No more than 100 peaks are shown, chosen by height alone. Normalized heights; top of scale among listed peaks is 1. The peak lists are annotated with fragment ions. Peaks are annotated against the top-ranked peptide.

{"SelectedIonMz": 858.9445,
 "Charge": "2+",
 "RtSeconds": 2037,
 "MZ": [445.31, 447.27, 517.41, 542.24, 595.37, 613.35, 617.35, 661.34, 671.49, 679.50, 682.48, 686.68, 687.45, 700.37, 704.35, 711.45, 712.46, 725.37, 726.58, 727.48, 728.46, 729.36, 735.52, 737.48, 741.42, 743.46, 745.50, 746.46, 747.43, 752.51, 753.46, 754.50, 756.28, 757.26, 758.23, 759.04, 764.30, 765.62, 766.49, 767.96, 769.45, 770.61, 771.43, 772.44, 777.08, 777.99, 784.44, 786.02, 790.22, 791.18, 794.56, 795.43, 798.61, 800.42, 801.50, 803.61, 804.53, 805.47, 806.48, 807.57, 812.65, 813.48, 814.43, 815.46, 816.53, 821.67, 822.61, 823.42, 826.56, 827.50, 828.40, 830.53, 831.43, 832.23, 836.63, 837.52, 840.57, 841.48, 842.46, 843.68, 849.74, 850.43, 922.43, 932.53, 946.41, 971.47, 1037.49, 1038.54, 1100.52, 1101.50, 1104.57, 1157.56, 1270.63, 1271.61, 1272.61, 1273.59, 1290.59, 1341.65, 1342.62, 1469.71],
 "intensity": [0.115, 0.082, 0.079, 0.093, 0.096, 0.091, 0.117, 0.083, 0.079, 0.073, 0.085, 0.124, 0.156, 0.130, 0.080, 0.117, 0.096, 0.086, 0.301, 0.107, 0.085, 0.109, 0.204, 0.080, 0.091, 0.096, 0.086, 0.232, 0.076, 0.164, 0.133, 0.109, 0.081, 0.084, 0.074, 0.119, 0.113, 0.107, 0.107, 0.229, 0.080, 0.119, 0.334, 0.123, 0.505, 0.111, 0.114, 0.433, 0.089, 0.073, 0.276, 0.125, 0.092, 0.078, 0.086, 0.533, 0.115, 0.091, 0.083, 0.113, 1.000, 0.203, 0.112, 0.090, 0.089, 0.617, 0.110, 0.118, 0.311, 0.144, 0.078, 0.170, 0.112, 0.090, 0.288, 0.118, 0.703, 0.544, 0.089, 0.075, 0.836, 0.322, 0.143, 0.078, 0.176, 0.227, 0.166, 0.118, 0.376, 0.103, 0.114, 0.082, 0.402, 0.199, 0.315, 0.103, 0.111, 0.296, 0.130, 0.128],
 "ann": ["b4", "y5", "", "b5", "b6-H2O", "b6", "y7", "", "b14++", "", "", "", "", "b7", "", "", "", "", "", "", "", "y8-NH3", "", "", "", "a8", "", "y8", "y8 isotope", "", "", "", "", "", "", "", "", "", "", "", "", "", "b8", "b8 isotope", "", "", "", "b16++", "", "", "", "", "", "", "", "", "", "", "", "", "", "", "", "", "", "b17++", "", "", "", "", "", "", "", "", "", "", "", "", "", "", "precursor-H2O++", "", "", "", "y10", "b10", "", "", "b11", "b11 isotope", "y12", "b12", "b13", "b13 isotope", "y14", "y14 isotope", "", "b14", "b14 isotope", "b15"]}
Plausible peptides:
1) TKNTPASASLEGLAQTAG - near certain, 99%
Monoisotopic mass: 1715.8690 Da
Explained intensity: 36%
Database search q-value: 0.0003
Peptide ends: one end was not made by the enzyme

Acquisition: Conditions of this sample: run type: standard; material: synthetic tryptic peptide pool. Fragmentation was carried out by CID, with Orbitrap Fusion ETD as the instrument. Fragment tolerance: 0.5 m/z. The sample consists of synthetic peptides.